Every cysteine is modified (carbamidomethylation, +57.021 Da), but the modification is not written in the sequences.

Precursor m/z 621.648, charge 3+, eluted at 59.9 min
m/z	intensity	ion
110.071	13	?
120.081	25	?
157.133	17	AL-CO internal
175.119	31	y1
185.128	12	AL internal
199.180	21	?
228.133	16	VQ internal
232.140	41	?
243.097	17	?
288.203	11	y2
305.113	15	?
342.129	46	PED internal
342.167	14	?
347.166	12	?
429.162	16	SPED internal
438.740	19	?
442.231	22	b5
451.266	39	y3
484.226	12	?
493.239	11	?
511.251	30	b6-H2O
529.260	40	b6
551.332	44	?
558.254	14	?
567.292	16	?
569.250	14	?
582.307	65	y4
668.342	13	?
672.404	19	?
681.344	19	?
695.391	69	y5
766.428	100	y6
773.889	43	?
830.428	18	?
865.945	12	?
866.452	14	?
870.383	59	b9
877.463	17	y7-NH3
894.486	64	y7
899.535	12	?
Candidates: {"PSSVASPEDVQALMYLR": "99%"}
Theoretical neutral mass: 1861.9244 Da | Intensity explained: 60% | Bond coverage: 10 of 16 | From protein: Polyamine deacetylase HDAC10 (HDAC10, Q969S8) | Measured neutral mass: 1861.922 Da

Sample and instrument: Species of origin: Homo sapiens. MS2 fragmentation method: HCD.